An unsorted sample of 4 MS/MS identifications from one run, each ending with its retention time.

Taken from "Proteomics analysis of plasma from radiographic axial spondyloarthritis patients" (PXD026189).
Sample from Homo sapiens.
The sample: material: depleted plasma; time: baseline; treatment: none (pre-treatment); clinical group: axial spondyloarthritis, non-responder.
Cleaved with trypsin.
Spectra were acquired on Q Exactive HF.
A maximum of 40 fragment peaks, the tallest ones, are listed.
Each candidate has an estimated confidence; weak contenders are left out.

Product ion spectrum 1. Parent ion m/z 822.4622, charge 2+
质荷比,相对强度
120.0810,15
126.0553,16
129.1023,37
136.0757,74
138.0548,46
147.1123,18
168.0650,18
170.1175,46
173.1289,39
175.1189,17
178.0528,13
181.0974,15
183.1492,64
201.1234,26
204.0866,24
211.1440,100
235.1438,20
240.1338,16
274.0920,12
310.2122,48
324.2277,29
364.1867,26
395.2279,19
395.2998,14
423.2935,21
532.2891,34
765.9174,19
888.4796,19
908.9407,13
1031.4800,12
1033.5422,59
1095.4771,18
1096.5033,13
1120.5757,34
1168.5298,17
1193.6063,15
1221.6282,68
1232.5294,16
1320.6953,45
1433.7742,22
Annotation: 147.1123: y1, 395.2279: y3, 532.2891: y4, 1033.5422: y8, 1120.5757: y9, 1221.6282: y10, 1320.6953: y11, 1433.7742: y12, 765.9174: y13^2, 211.1440: b2, 324.2277: b3, 423.2935: b4, 129.1023: y1-H2O, 183.1492: a2, 395.2998: a4, 173.1289: int VT-CO, 201.1234: int VT, 310.2122: int PIV, 120.0810: immonium F, 136.0757: immonium Y
Top hit: IPIVTSPYQIHFTK
Confidence in the match: 99%
RT (min): 63.2

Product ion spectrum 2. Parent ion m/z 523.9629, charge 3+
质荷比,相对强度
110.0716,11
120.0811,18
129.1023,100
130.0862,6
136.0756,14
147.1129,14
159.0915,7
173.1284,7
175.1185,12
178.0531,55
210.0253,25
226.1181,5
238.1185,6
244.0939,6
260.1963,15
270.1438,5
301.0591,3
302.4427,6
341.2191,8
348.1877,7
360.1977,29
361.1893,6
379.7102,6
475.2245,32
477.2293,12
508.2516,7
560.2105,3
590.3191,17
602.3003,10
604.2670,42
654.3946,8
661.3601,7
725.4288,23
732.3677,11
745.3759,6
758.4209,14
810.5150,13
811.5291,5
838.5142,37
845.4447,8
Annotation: 175.1185: y1, 360.1977: y4, 475.2245: y5, 238.1185: y5^2, 604.2670: y6, 732.3677: y7, 845.4447: y8, 654.3946: b6, 725.4288: b7, 838.5142: b8, 810.5150: a8
Top hit: LAARLEALKEN(deam)GGAR
Confidence in the match: 98%
RT (min): 28.1

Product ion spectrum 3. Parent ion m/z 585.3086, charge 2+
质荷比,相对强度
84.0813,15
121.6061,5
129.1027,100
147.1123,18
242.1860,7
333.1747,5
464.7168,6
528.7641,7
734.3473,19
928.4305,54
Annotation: 147.1123: y1, 333.1747: y3, 734.3473: y6, 928.4305: y8, 464.7168: y8^2, 528.7641: y9^2, 242.1860: b2, 129.1027: y1-H2O, 84.0813: immonium K-NH3
Top hit: LKGHC(cam)QLGQ(deam)K
Confidence in the match: 90%
Also possible: LKGHC(cam)Q(deam)LGQK (5%)
RT (min): 6.6

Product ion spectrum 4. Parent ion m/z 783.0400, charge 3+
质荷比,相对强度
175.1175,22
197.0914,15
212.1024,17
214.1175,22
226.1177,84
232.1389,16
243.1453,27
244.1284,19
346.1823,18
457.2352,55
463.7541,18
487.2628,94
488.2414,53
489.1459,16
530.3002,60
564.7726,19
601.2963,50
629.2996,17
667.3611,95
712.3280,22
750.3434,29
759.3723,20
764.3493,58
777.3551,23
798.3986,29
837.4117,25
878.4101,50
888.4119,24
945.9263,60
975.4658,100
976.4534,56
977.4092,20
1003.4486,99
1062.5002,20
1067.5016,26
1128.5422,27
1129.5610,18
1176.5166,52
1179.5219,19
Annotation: 175.1175: y1, 232.1389: y2, 346.1823: y3, 530.3002: y5, 667.3611: y6, 798.3986: y7, 463.7541: y8^2, 1128.5422: y10, 564.7726: y10^2, 629.2996: y11^2, 759.3723: y13^2, 888.4119: y15^2, 945.9263: y16^2, 1003.4486: y17^2, 1067.5016: y18^2, 214.1175: b2, 457.2352: b4, 977.4092: b8, 197.0914: b2-NH3, 777.3551: precursor-NH3^3, 243.1453: int NK, 244.1284: int KD, 489.1459: int DDEE
Top hit: VNKDDEEFIESN(deam)KMHAINGR
Confidence in the match: 98%
RT (min): 34.2